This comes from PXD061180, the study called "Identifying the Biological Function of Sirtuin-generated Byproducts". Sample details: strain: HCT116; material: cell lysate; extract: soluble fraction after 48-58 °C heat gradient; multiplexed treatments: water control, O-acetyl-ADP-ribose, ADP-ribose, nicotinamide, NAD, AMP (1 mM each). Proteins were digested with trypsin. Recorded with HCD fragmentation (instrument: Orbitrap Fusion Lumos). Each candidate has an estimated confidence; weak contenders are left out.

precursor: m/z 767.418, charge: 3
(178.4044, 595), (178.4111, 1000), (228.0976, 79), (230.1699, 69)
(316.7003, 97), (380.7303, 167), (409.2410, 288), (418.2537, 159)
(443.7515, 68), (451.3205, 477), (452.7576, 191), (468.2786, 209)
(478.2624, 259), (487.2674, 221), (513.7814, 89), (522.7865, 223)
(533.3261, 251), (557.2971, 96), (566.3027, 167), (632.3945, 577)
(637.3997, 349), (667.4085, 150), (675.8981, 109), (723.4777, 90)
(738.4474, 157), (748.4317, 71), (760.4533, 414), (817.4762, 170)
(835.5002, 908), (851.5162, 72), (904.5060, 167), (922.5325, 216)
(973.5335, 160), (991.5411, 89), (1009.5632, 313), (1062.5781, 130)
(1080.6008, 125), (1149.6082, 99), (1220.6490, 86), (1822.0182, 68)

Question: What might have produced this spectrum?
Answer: [TMTpro]-EVVQGSSASAASSPTWK[TMTpro]
Chance of being right: 99%
Close rivals: none

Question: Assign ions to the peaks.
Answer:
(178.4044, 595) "?", (178.4111, 1000) "?", (228.0976, 79) "?", (230.1699, 69) "?"
(316.7003, 97) "?", (380.7303, 167) "?", (409.2410, 288) "?", (418.2537, 159) "y4²⁺"
(443.7515, 68) "?", (451.3205, 477) "y1", (452.7576, 191) "?", (468.2786, 209) "?"
(478.2624, 259) "?", (487.2674, 221) "?", (513.7814, 89) "?", (522.7865, 223) "?"
(533.3261, 251) "b2", (557.2971, 96) "?", (566.3027, 167) "?", (632.3945, 577) "b3"
(637.3997, 349) "y2", (667.4085, 150) "?", (675.8981, 109) "?", (723.4777, 90) "?"
(738.4474, 157) "y3", (748.4317, 71) "?", (760.4533, 414) "b4", (817.4762, 170) "b5"
(835.5002, 908) "y4", (851.5162, 72) "?", (904.5060, 167) "b6", (922.5325, 216) "y5"
(973.5335, 160) "b7-H2O", (991.5411, 89) "b7", (1009.5632, 313) "y6", (1062.5781, 130) "b8"
(1080.6008, 125) "y7", (1149.6082, 99) "b9", (1220.6490, 86) "b10", (1822.0182, 68) "?"

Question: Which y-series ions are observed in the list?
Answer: y1, y2, y3, y4, y5, y6 and y7.